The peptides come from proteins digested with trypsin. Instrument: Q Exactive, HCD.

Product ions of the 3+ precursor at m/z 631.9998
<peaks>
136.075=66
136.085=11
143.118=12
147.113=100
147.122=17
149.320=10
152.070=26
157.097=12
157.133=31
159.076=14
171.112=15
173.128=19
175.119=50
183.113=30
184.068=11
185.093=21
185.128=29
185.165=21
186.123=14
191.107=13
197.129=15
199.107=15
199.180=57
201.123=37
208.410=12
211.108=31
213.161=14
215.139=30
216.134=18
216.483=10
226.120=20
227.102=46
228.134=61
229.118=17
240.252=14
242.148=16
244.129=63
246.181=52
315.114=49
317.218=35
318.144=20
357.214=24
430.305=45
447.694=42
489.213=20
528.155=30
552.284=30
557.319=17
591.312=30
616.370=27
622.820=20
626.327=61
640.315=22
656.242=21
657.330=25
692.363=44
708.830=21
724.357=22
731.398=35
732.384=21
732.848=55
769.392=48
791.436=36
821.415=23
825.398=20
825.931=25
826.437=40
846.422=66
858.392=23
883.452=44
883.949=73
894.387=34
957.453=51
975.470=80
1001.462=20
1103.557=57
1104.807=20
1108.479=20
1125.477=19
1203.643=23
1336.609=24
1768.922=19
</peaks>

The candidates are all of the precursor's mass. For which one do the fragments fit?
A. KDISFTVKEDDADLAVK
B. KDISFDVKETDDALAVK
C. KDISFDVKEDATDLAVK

Best fit: A
Matched b and y ion counts: 19 for A, 13 for B and 11 for C.

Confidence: confident, 99%
Ion assignments:
internal-AV-CO: 143.12
y1: 147.11
internal-LA-CO: 157.13
internal-AV: 171.11
internal-IS-CO: 173.13
internal-IS-H2O: 183.11
internal-LA: 185.13
internal-IS: 201.12
a2: 216.13
b2-H2O: 226.12
b2-NH3: 227.10
internal-DI: 229.12
b2: 244.13
y2: 246.18
y3: 317.22
b3: 357.21
y4: 430.31
y10^2: 552.28
b5: 591.31
y6: 616.37
parent-NH3^3: 626.33
b6: 692.36
y7: 731.40
b13^2: 732.85
y14^2: 769.39
b7: 791.44
y15^2: 825.93
y15^2 13C: 826.44
y8: 846.42
y16^2: 883.45
y16^2 13C: 883.95
y9-H2O: 957.45
y9: 975.47
y10: 1103.56